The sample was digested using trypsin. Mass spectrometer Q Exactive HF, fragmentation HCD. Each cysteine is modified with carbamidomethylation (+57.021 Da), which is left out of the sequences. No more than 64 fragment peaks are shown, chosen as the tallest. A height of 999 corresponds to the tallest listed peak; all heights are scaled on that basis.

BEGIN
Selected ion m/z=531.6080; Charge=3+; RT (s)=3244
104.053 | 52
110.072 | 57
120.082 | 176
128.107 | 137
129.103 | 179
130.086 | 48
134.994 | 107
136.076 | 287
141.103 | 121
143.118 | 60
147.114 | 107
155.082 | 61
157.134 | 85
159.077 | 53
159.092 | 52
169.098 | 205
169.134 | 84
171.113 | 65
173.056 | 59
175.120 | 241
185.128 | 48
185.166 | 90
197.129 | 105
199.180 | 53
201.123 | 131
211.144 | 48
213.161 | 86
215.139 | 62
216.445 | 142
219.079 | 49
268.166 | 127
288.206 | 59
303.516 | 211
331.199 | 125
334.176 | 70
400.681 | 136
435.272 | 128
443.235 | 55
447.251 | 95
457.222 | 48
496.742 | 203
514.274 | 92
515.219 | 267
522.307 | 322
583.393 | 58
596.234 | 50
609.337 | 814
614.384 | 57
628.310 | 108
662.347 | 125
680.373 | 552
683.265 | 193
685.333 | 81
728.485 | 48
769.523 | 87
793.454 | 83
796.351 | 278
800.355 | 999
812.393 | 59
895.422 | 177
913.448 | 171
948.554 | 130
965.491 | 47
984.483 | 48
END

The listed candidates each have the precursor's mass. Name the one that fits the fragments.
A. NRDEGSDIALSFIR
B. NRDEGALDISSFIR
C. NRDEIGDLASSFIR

The peptide is NRDEIGDLASSFIR (C). Match counts for b and y ions: 5 for A, 7 for B and 16 for C.

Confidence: 0.99
Fragment matches: 800.355 [b7] | 609.337 [y5] | 680.373 [y6] | 522.307 [y4] | 515.219 [b4] | 175.120 [y1] | 895.422 [b8-H2O] | 120.082 [immonium F] | 913.448 [b8] | 400.681 [b7^2] | 435.272 [y3] | 628.310 [b5] | 157.134 [LA-CO internal] | 793.454 [y7] | 685.333 [b6] | 171.113 [IG internal] | 143.118 [IG-CO internal] | 288.206 [y2] | 173.056 [GD internal] | 159.077 [AS internal] | 457.222 [b8^2] | 984.483 [b9] | 185.128 [LA internal] | 965.491 [y9]